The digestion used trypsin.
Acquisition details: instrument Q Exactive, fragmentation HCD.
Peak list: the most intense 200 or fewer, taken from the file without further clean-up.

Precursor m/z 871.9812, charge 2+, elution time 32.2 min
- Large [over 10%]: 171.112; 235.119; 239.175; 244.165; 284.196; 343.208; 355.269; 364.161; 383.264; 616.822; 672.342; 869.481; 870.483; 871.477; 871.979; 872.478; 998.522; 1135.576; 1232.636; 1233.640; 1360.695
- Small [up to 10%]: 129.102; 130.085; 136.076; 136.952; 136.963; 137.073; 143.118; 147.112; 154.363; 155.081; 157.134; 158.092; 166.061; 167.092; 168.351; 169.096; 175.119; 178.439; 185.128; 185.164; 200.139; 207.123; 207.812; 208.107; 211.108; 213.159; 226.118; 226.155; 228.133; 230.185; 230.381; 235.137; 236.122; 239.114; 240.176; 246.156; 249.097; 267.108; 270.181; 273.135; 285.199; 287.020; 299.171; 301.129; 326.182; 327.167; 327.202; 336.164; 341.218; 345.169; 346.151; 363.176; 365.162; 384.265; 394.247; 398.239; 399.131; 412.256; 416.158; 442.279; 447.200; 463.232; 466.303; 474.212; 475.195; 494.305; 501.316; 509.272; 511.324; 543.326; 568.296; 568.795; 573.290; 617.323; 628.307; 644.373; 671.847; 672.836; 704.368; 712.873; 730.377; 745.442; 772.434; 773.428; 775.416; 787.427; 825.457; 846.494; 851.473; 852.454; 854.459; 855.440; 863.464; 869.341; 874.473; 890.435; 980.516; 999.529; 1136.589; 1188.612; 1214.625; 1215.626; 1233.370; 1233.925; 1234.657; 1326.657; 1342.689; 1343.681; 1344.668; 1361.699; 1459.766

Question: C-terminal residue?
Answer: R, arginine.

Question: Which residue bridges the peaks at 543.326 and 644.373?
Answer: The gap equals 101.047 and corresponds to threonine (T), which has a residue mass of 101.048.

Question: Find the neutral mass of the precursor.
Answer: The neutral mass is 1741.948 Da, from (m/z − 1.00728) × 2.

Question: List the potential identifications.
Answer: VALVQPHEPGATTVPAR 99%

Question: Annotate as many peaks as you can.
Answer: 143.118 (a2); 155.081 (internal PG); 157.134 (internal AL-CO); 158.092 (y1-NH3); 169.096 (internal PA); 171.112 (b2); 175.119 (y1); 185.128 (internal AL); 185.164 (internal LV-CO); 200.139 (internal VQ-CO); 207.123 (internal PH-CO); 213.159 (internal LV); 226.118 (internal QP); 228.133 (internal VQ); 235.119 (internal PH); 236.122 (internal PH 13C); 239.114 (internal HE-CO); 246.156 (y2); 249.097 (internal HE-H2O); 267.108 (internal HE); 284.196 (b3); 285.199 (b3 13C); 326.182 (y3-NH3); 327.167 (internal PGAT); 341.218 (internal LVQ); 343.208 (y3); 346.151 (internal PHE-H2O); 355.269 (a4); 363.176 (internal QPH); 364.161 (internal PHE); 365.162 (internal PHE 13C); 383.264 (b4); 384.265 (b4 13C); 412.256 (internal ALVQ); 442.279 (y4); 511.324 (b5); 543.326 (y5); 568.296 (y11++); 568.795 (y11++ 13C); 616.822 (y12++); 617.323 (y12++ 13C); 644.373 (y6); 671.847 (y13-H2O++); 672.342 (y13-NH3++); 730.377 (y14++); 745.442 (b7); 772.434 (y8); 851.473 (y9-H2O); 852.454 (y9-NH3); 863.464 (p-NH3++); 869.481 (y9); 870.483 (y9 13C); 871.979 (p++); 872.478 (p++ 13C); 874.473 (b8); 980.516 (y10-H2O); 998.522 (y10); 999.529 (y10 13C); 1135.576 (y11); 1136.589 (y11 13C); 1214.625 (y12-H2O); 1215.626 (y12-H2O 13C); 1232.636 (y12); 1233.640 (y12 13C); 1342.689 (y13-H2O); 1343.681 (y13-NH3); 1360.695 (y13); 1361.699 (y13 13C); 1459.766 (y14)

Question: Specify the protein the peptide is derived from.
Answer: Beta sliding clamp (dnaN, P0A990), residues 57 to 73.

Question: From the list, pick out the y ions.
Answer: y1, y2, y3, y4, y5, y6, y8, y9, y10, y11, y12, y13 and y14.

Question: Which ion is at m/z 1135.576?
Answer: You are looking at y11 at m/z 1135.576, which corresponds to the last 11 residues (HEPGATTVPAR), charge 1+.

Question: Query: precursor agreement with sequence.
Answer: The deviation from the calculated m/z of 871.9810 is +0.2 ppm.